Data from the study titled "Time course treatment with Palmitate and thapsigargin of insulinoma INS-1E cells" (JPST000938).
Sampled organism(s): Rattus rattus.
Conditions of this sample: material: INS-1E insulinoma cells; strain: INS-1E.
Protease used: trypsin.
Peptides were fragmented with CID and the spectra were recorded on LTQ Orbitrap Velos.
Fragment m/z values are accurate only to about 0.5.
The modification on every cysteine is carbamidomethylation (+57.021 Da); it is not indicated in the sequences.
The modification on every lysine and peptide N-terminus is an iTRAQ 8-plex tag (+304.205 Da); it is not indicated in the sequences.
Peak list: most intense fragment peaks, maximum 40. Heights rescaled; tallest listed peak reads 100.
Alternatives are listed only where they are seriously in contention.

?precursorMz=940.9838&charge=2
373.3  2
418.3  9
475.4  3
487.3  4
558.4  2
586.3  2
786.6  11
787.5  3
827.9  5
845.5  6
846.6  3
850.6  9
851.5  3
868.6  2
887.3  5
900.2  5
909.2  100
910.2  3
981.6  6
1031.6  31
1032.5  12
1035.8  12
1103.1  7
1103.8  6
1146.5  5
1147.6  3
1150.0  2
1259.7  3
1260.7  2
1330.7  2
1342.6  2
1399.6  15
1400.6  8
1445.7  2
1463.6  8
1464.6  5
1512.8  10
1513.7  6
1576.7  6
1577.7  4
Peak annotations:
mz,ion
373.3,y3+
487.3,y4+
586.3,y5+
845.5,y7+
1031.6,y9+
1146.5,y10+
1259.7,y11+
1463.6,y13+
418.3,b1+
475.4,b2+
850.6,b5+
1445.7,y13-H2O+
846.6,y7+ 13C
851.5,b5+ 13C
1032.5,y9+ 13C
1147.6,y10+ 13C
1260.7,y11+ 13C
1464.6,y13+ 13C
Match: IGM(+15.99)IDGECVVNPTR
Match probability: 90%
Explained intensity: 33%
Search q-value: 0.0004
Order not shown by the fragments: G6-E7, C8-V9, P12-R14